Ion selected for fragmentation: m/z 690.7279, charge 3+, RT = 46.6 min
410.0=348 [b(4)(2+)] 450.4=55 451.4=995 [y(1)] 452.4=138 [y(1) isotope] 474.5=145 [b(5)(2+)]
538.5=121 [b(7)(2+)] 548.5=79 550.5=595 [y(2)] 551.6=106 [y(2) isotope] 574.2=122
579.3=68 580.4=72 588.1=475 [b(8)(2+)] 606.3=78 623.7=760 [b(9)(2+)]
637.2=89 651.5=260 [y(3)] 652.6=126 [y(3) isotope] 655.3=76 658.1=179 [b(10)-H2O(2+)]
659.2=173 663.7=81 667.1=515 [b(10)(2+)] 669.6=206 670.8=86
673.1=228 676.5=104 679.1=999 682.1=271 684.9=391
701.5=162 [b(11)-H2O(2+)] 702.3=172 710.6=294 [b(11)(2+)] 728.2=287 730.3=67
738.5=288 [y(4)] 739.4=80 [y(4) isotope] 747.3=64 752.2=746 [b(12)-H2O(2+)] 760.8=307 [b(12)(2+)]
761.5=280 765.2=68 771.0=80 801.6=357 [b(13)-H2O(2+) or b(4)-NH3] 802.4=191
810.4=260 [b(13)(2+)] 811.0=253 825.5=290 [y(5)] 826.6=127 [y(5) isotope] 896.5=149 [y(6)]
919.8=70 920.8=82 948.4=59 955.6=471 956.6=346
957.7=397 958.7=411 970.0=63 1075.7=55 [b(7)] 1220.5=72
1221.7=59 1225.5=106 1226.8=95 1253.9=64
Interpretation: [TMTpro]-IREDEGAVASSTVK[TMTpro]
ID confidence: confident, 99%
Modifications: a TMTpro tag on the N-terminus and a TMTpro tag on K14
Chemical formula: C76[13C]14H154N20[15N]4O30
Theoretical neutral mass: 2069.1614 Da
Error: +0.2 ppm
Bonds covered: 9 of 13
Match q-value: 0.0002
From protein: CXXC-type zinc finger protein 1 (CXXC1, Q9P0U4)
Location: 254-267
Taxon: Homo sapiens
Measured neutral mass: 2069.162 Da

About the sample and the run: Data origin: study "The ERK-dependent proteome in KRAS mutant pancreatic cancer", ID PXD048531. The sample originates from Homo sapiens. Conditions of this sample: material: cultured cells; health: pancreatic ductal adenocarcinoma (KRAS mutant); extract: total peptides (global proteome); multiplexed conditions: SCH772984 1 uM vs vehicle (DMSO), 1 h and 24 h; fraction: 16. Enzymatic digestion was performed using trypsin. MS/MS on Orbitrap Fusion Lumos, fragmentation by CID. Fragment masses are of low resolution, good to about 0.5 m/z.